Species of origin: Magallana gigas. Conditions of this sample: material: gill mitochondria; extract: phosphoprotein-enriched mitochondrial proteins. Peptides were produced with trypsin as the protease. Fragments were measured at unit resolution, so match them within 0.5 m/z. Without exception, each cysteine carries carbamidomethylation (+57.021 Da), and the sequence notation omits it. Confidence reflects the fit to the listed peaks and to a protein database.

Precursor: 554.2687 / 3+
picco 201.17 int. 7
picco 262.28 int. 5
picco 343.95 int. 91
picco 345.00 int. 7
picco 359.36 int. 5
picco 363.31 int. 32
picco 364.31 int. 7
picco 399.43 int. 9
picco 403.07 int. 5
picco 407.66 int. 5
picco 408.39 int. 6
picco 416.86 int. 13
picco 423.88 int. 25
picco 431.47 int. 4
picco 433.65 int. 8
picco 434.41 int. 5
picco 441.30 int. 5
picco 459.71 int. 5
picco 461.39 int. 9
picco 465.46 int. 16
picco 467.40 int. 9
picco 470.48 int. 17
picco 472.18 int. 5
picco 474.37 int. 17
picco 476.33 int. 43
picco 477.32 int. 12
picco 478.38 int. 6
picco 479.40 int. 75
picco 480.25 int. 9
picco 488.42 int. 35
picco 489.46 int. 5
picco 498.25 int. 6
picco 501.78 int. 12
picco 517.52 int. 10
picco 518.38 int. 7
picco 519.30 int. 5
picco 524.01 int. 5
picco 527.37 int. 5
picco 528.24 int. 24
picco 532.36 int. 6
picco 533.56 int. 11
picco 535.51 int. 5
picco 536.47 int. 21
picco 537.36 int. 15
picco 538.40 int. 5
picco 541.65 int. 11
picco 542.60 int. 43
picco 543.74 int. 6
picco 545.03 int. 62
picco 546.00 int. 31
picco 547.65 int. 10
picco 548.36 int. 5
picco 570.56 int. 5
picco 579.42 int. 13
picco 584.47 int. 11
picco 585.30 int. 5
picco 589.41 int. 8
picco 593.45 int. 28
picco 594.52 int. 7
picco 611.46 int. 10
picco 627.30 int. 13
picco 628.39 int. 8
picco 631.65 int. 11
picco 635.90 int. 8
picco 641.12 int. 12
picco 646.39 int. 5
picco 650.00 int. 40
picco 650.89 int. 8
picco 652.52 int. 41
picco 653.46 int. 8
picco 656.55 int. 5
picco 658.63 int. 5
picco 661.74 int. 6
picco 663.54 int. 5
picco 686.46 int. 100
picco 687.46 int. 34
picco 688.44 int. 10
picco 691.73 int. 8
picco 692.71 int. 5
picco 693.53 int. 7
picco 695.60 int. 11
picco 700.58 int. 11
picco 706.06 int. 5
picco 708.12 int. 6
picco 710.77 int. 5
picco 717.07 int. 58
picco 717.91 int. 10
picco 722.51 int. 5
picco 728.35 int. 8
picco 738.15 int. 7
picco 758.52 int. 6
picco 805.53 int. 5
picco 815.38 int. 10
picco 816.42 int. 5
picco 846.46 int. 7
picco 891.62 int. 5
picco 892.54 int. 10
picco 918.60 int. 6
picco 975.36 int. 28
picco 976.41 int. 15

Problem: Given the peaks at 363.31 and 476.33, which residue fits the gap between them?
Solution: The match is leucine or isoleucine (L/I): gap 113.02, residue mass 113.08.

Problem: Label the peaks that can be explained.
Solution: 262.28 y2 +SR, 363.31 y3 +T, 476.33 y4 +I, 589.41 y5 +L, 686.46 y6 +P, 343.95 y6²⁺, 846.46 y7 +C, 423.88 y7²⁺, 467.40 y8²⁺ +S, 627.30 b5, 728.35 b6 +T, 815.38 b7 +S, 975.36 b8 +C, 488.42 b8²⁺, 593.45 b10²⁺ +PL, 650.00 b11²⁺ +I, 700.58 b12²⁺ +T, 399.43 b7-H2O²⁺, 479.40 b8-H2O²⁺, 584.47 b10-H2O²⁺, 364.31 y3 iso1, 477.32 y4 iso1, 687.46 y6 iso1, 816.42 b7 iso1, 976.41 b8 iso1

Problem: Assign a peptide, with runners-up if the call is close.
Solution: KYDGYTSCPLITSR, 0.99

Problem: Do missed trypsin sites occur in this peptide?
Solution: The count is 1, after K1.